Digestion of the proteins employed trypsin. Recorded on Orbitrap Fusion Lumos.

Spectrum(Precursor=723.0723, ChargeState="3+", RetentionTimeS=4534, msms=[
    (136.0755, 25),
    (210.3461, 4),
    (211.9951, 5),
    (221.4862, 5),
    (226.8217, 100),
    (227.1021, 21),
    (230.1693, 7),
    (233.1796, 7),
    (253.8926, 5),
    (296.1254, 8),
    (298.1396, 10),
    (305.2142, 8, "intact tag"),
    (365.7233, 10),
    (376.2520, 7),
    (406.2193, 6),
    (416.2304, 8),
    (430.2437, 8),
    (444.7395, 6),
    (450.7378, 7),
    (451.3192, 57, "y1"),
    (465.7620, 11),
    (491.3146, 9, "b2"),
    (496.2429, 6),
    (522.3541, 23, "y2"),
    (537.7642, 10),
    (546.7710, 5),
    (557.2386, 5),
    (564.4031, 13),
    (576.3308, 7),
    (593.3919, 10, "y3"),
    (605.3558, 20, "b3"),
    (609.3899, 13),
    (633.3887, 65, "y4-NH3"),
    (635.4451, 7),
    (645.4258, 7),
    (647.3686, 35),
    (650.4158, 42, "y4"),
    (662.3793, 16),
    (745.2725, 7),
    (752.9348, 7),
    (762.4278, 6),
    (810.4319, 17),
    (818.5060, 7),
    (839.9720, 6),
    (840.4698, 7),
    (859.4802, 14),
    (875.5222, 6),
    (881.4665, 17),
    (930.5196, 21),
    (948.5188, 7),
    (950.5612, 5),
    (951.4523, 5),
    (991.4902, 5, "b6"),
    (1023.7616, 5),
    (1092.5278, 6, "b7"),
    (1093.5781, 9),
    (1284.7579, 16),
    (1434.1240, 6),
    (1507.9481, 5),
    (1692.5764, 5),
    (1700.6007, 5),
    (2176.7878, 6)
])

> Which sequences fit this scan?
[TMTpro]-SVNPEC[Carbamidomethyl]TLAQLGAAK[TMTpro] - high, 99%